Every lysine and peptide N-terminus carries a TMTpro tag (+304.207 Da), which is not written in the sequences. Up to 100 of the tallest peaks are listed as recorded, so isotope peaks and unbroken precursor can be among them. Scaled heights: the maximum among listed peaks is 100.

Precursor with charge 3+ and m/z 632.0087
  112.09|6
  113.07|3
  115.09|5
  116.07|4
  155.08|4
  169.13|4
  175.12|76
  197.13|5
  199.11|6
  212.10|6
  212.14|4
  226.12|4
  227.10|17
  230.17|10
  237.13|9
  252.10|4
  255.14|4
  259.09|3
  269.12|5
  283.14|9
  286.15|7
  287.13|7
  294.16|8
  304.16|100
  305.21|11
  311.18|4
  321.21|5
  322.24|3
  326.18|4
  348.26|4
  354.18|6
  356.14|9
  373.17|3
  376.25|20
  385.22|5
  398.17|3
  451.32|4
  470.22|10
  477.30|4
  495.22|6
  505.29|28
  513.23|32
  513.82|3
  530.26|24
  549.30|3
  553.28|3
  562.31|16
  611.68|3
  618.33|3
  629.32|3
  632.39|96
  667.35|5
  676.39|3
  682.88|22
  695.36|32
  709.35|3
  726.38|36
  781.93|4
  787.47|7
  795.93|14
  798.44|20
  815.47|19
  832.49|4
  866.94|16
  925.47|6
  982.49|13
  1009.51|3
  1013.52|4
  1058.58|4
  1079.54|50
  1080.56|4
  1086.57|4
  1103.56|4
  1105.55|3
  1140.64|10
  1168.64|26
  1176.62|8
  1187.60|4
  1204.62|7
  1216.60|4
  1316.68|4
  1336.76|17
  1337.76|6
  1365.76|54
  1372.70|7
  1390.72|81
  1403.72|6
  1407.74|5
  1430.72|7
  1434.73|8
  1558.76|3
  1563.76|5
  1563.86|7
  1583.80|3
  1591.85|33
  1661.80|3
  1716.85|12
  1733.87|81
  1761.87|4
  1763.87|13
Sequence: AEGPRPGGAAPVPEER
Match probability: 0.99
Modified residues: only the fixed ones
Molecular formula: C75[13C]7H133N23[15N]2O26
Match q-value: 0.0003
Protein: RAB34, member RAS oncogene family (Rab34, A0A140LIX7)
Protein positions: 146-161
Taxon: Mus musculus
Residues whose order the peaks leave open: G8-A9, P13-E14
Annotated peaks:
| m/z | ion |
|---|---|
| 112.09 | immonium R-NH3 |
| 155.08 | int GP |
| 169.13 | int PV-CO |
| 175.12 | y1 |
| 197.13 | int PV |
| 199.11 | int PE-CO |
| 212.10 | int PGG |
| 227.10 | int PE |
| 259.09 | int EE |
| 283.14 | int PGGA |
| 286.15 | y2-H2O |
| 287.13 | y2-NH3 |
| 304.16 | y2 |
| 305.21 | whole tag |
| 311.18 | int GPR |
| 348.26 | a1 |
| 354.18 | int PGGAA |
| 356.14 | int PEE |
| 376.25 | b1 |
| 477.30 | a2 |
| 505.29 | b2 |
| 513.23 | y4-NH3 |
| 530.26 | y4 |
| 549.30 | b9++ |
| 562.31 | b3 |
| 618.33 | y12++ |
| 629.32 | y5 |
| 682.88 | b12++ |
| 695.36 | y14++ |
| 709.35 | y6-NH3 |
| 726.38 | y6 |
| 787.47 | a5 |
| 795.93 | b14++ |
| 798.44 | b5-NH3 |
| 815.47 | b5 |
| 925.47 | y9 |
| 982.49 | y10 |
| 1079.54 | y11 |
| 1140.64 | a10 |
| 1168.64 | b10 |
| 1372.70 | y14-NH3 |

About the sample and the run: Biological source: Mus musculus. Recorded for this sample: strain: C57BL/6J; genotype: wild type; mixed in run: ages 6, 15, 24 and 30 months. enzyme=trypsin. Instrument = Orbitrap Fusion Lumos.